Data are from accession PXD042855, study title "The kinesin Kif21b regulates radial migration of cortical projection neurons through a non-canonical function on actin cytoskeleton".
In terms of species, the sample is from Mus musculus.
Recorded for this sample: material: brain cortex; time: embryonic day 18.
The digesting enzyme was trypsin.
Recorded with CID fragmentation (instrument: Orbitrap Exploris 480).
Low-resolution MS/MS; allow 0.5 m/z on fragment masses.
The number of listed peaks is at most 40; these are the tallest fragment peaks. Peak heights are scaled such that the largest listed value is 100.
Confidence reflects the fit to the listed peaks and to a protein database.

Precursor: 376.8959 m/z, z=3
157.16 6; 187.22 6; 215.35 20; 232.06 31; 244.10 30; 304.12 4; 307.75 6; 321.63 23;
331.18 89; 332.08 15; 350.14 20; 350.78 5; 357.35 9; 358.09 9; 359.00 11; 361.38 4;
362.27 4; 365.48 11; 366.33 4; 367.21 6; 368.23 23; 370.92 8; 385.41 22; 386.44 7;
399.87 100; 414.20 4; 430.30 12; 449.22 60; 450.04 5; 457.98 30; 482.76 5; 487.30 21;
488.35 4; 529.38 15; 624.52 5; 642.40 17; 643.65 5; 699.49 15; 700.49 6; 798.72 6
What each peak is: y2 +GR (232.06), y3 +V (331.18), y4 +V (430.30), y5 +G (487.30), y5++ (244.10), y10++ (457.98), b2 +TL (215.35), b4 +AV (385.41), b6 +SG (529.38), b7 +L (642.40), b7++ (321.63), b8 +G (699.49), b8++ (350.14), b9++ +V (399.87), b10++ +V (449.22), y1-H2O (157.16), b4-H2O (367.21), a2 (187.22), a4 (357.35), parent-H2O+++ (370.92), b4 isotope (386.44), y5 isotope (488.35), b8 isotope (700.49)
Shortlist:
* TLAVSGLGVVGR | 99%
Molecular formula: C49H89N15O15
Explained intensity: 81%
Backbone bonds with an ion: 7 of 11
From protein: DNA topoisomerase 2-alpha (Top2a, Q01320)
Organism: Mus musculus
Observed mass: 1127.666 Da
Order not fixed by the main ion series: T1-L2, A3-V4, S5-G6, G11-R12